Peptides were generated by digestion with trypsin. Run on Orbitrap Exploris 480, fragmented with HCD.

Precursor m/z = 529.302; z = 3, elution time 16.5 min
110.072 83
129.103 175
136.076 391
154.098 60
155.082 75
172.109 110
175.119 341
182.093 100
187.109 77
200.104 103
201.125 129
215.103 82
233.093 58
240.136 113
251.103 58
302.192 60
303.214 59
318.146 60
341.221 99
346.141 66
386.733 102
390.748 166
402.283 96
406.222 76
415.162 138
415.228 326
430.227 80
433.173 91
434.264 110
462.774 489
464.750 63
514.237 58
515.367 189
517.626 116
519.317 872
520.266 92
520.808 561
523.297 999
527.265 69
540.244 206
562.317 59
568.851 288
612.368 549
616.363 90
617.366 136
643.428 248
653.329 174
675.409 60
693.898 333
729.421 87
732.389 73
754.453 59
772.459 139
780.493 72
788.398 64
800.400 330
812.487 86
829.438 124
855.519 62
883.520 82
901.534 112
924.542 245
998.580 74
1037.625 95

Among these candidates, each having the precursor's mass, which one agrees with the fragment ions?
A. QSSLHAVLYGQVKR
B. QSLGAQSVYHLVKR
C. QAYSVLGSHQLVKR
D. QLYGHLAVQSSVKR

C, which is QAYSVLGSHQLVKR.

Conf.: 0.99
Identified fragments:
m/z 110.072: imm. H
m/z 136.076: imm. Y
m/z 172.109: a2
m/z 175.119: y1
m/z 182.093: b2-H2O
m/z 187.109: internal SV
m/z 200.104: b2
m/z 233.093: internal YS-H2O
m/z 251.103: internal YS
m/z 303.214: y2
m/z 341.221: internal QLV
m/z 346.141: b3-NH3
m/z 390.748: y6 2+
m/z 402.283: y3
m/z 433.173: b4-NH3
m/z 434.264: y7 2+
m/z 462.774: y8 2+
m/z 515.367: y4
m/z 519.317: y9 2+
m/z 523.297: parent-H2O 3+
m/z 527.265: b10-H2O 2+
m/z 568.851: y10 2+
m/z 612.368: y11 2+
m/z 643.428: y5
m/z 693.898: y12 2+
m/z 729.421: y13 2+
m/z 780.493: y6
m/z 788.398: b8-H2O
m/z 924.542: y8
m/z 1037.625: y9
Apparently also in the isolation window: RFGVVGPVAR, 2+, precursor 529.32. Ions: b6 616.363, b8 812.487, b9 883.520, y9 901.534